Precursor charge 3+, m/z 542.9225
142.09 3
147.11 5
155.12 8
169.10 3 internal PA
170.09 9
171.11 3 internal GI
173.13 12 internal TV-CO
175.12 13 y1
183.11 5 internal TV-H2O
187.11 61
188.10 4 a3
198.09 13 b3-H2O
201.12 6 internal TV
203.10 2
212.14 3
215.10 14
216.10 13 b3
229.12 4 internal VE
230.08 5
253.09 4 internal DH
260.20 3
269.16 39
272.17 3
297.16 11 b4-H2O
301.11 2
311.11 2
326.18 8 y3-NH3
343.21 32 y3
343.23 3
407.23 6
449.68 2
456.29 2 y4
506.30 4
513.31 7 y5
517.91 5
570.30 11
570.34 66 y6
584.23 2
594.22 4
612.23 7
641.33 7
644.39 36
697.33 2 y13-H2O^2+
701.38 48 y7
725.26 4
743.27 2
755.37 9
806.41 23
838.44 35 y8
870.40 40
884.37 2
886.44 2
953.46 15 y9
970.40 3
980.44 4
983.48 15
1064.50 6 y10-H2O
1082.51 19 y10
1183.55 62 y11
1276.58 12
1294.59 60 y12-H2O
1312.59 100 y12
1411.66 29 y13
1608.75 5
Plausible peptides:
#1 GGTVETEDHMGGIPAR (near certain)
Modifications: none | Precursor mass error: -0.7 ppm | Protein match: Phosphatidylinositol 4-phosphate 5-kinase type-1 alpha (Pip5k1a, P70182) | Location: 359-374 | Measured neutral mass: 1625.746 Da | Order taken from the database: G1-T3, P14-A15

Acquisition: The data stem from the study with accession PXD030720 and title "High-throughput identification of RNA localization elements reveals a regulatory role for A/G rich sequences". Material from Mus musculus was analysed. Sample conditions: material: RNA pull-down eluate from differentiated neuronal cell lysate; extract: desthiobiotinylated RNA affinity purification. Protease: trypsin. Run on Q Exactive HF. Fragments with a clear isotope pattern were recalculated as singly charged ions.